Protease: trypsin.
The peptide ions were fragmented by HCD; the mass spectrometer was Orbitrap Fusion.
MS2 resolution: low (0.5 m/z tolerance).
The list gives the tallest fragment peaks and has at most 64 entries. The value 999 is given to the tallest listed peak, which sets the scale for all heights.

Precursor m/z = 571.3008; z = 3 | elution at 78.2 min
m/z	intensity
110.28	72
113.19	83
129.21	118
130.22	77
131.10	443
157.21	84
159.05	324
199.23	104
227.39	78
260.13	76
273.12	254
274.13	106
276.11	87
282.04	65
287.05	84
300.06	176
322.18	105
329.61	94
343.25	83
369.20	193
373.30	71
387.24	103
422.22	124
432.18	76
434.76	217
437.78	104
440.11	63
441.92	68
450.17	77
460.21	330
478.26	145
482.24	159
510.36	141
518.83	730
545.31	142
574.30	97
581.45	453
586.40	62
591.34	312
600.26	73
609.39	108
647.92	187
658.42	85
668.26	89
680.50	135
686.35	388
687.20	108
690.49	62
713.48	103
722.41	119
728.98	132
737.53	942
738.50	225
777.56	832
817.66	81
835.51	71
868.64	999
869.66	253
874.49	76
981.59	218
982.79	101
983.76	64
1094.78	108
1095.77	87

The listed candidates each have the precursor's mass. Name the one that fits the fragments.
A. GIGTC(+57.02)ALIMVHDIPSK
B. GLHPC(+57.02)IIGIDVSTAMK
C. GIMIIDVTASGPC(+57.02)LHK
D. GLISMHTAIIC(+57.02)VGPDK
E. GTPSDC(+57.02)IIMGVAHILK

E; GTPSDC(+57.02)IIMGVAHILK. Matching b and y ions: 1 for A, 2 for B, 3 for C, 2 for D and 16 for E.

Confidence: firm
Peak identities: 110.28 [imm H]; 131.10 [a2]; 159.05 [b2]; 260.13 [y2]; 343.25 [b4]; 373.30 [y3]; 434.76 [y8++]; 510.36 [y4]; 518.83 [y14+++]; 581.45 [y5]; 600.26 [b6-H2O]; 680.50 [y6]; 728.98 [y13++]; 737.53 [y7]; 738.50 [y7 isotope]; 777.56 [y14++]; 868.64 [y8]; 869.66 [y8 isotope]; 981.59 [y9]; 982.79 [y9 isotope]; 1094.78 [y10]; 1095.77 [y10 isotope]